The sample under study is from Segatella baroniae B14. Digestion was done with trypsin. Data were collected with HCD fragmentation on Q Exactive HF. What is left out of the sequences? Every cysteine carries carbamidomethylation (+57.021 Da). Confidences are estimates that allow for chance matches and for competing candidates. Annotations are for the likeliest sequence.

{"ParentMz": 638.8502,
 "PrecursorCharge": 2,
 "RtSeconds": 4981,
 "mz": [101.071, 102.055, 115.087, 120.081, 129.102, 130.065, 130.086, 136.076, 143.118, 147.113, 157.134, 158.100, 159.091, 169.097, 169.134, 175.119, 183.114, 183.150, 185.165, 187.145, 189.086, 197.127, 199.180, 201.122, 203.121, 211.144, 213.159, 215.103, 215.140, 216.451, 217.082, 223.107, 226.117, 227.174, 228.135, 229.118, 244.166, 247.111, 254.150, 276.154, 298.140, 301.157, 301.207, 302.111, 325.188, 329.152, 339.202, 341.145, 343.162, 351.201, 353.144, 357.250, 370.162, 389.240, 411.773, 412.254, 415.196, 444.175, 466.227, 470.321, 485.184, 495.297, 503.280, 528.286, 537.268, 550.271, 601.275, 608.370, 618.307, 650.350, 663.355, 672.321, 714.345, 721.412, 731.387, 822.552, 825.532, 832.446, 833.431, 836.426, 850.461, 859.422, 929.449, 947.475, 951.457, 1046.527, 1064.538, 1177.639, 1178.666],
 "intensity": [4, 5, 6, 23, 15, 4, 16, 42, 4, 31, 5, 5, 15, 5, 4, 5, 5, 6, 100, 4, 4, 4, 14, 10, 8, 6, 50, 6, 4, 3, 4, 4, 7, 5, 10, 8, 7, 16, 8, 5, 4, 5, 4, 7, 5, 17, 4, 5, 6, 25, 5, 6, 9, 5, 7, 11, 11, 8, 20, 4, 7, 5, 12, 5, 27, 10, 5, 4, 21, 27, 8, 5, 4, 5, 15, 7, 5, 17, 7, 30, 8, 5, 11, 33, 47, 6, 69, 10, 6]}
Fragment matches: 185.165 a2+, 1064.538 y9+, 213.159 b2+, 951.457 y8+, 147.113 y1+, 836.426 y7+, 650.350 y6+, 537.268 y5+, 351.201 y3+, 120.081 immonium F, 466.227 y4+, 130.086 y1-NH3+, 129.102 y1-H2O+, 159.091 immonium W, 199.180 int(II-CO), 415.196 int(IDW), 1177.639 y10+, 201.122 int(ID-CO), 229.118 int(ID), 302.111 int(DW), 1046.527 y9-H2O+, 227.174 int(II)
Best candidate: VIIDWLADGFK
Estimated probability: 99%
Formula: C62H93N13O16
Monoisotopic mass: 1275.6863 Da
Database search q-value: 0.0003
From protein: Chaperone protein DnaK (dnaK, D8DYF6)
Species: Segatella baroniae
Neutral mass: 1275.686 Da
Order not fixed by the main ion series: G9-F10